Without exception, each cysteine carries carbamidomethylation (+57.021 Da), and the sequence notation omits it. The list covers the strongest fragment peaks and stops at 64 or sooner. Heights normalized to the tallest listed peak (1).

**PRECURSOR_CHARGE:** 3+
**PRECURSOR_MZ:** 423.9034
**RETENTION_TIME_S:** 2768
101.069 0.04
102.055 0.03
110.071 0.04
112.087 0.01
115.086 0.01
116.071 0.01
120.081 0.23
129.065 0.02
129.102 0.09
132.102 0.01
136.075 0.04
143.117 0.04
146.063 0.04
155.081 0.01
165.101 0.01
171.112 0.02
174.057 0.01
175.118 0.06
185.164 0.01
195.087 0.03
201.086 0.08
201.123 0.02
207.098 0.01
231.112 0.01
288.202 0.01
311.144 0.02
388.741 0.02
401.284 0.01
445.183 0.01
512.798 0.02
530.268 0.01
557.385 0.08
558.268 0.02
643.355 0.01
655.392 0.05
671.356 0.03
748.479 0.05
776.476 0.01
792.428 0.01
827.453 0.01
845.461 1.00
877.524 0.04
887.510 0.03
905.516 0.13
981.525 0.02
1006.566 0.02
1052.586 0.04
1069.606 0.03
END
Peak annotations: 195.09 b2; 776.48 b8; 388.74 b8++; 905.52 b9; 1052.59 b10; 201.09 y2-NH3; 887.51 b9-H2O; 748.48 a8; 877.52 a9; 101.07 imm(Q); 102.06 imm(E); 110.07 imm(H); 120.08 imm(F)
ID: GHKLGLGLEFQA (confidence 90%)
Formula: C58H92N16O16
Precursor mass error: +0.5 ppm
Protein: Non-selective voltage-gated ion channel VDAC1 (Vdac1, Q60932)
Organism: Mus musculus
Measured neutral mass: 1268.688 Da
Residues the ladder does not order: G1-H2, K3-L8, Q11-A12

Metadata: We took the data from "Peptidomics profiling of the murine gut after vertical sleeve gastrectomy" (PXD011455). Derived from Mus musculus. Experimental condition: extract: 80% acetonitrile supernatant, HLB solid phase extraction, reduced and alkylated peptides. The samples were not digested with a protease. The peptides were measured on Q Exactive.